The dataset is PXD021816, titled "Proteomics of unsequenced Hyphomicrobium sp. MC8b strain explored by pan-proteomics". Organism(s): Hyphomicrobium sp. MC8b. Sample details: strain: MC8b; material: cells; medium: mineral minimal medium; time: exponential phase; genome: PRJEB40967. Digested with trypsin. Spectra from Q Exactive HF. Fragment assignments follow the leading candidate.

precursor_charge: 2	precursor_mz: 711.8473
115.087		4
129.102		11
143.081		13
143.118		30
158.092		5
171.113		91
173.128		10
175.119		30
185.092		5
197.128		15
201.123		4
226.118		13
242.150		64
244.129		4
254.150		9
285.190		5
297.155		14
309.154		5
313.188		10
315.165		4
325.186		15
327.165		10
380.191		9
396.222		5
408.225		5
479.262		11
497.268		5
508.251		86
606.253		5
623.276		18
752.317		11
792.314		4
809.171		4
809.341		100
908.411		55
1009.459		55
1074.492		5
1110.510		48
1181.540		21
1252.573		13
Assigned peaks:
- 175.119: y1
- 508.251: y4
- 623.276: y5
- 752.317: y6
- 809.341: y7
- 908.411: y8
- 1009.459: y9
- 1110.510: y10
- 1181.540: y11
- 1252.573: y12
- 171.113: b2
- 242.150: b3
- 313.188: b4
- 158.092: y1-17
- 606.253: y5-17
- 792.314: y7-17
- 396.222: b5-18
- 497.268: b6-18
- 143.118: a2
- 285.190: a4
- 115.087: internal AA-28
- 143.081: internal AA
- 173.128: internal TV-28
- 201.123: internal TV
- 226.118: internal AAT-18
- 244.129: internal AAT
- 315.165: internal AAAT
Sequence: VAAATTVGEDGFER, secure
Modifications: none | Chemical formula: C60H95N17O23 | Monoisotopic mass: 1421.6787 Da | Precursor error: +1.0 ppm | Cleavages seen: 10 of 13 | Neutral mass: 1421.680 Da | Order not shown by the fragments: V1-A2, G11-E13